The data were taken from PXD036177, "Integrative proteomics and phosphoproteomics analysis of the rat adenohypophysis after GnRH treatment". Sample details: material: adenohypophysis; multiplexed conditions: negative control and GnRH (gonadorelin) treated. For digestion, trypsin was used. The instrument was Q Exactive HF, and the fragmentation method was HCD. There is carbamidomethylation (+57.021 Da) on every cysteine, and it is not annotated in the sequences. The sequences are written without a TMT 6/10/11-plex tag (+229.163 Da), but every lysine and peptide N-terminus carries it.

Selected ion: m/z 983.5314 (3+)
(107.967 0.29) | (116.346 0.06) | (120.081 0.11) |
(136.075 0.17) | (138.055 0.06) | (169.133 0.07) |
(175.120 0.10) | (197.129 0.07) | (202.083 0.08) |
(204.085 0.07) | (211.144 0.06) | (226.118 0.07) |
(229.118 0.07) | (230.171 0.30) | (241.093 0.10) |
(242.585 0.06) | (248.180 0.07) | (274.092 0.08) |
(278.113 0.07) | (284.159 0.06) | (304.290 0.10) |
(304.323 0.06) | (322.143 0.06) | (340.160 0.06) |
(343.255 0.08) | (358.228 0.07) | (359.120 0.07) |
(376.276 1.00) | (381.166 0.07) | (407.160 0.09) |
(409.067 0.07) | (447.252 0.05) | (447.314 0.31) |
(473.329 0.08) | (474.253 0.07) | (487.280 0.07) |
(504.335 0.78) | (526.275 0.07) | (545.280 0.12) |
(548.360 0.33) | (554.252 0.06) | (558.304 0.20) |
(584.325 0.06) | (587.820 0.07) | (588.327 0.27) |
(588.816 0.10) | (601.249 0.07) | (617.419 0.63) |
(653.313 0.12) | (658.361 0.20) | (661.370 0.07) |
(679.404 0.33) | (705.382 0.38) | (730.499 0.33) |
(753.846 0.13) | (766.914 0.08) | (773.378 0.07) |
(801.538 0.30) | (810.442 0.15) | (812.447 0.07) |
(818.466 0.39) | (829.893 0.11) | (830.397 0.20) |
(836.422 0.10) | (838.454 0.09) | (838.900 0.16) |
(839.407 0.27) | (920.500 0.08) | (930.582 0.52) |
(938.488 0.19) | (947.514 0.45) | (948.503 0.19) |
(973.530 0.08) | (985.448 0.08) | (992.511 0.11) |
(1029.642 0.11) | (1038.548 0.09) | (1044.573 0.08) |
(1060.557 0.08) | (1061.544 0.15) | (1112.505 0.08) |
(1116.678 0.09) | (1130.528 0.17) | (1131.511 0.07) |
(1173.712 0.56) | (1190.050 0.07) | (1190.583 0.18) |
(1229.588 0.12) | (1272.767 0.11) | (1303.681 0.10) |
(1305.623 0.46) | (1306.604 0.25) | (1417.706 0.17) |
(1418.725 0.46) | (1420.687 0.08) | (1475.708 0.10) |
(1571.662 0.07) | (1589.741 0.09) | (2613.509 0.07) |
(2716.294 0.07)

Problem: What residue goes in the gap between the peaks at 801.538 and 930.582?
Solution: The gap comes to 129.044. The residue that fits is glutamate (E), residue mass 129.043.

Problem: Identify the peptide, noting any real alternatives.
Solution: {"QEAFLENEDLGNSVGSVEALLQK": "near certain"}

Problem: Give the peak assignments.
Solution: immonium F 120.081 | NS internal 202.083 | DL internal 229.118 | tag ion 230.171 | b1 358.228 | NED internal 359.120 | y1 376.276 | b2 487.280 | y2 504.335 | b3 558.304 | y3 617.419 | b4 705.382 | y4 730.499 | y5 801.538 | b5 818.466 | y6 930.582 | b6 947.514 | y7 1029.642 | b7 1061.544 | y8 1116.678 | y9 1173.712 | b8 1190.583 | y10 1272.767 | b9 1305.623 | b10 1418.725 | b11 1475.708 | b12 1589.741

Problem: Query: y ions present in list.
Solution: y1, y2, y3, y4, y5, y6, y7, y8, y9 and y10.

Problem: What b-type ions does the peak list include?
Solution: b1, b2, b3, b4, b5, b6, b7, b8, b9, b10, b11 and b12.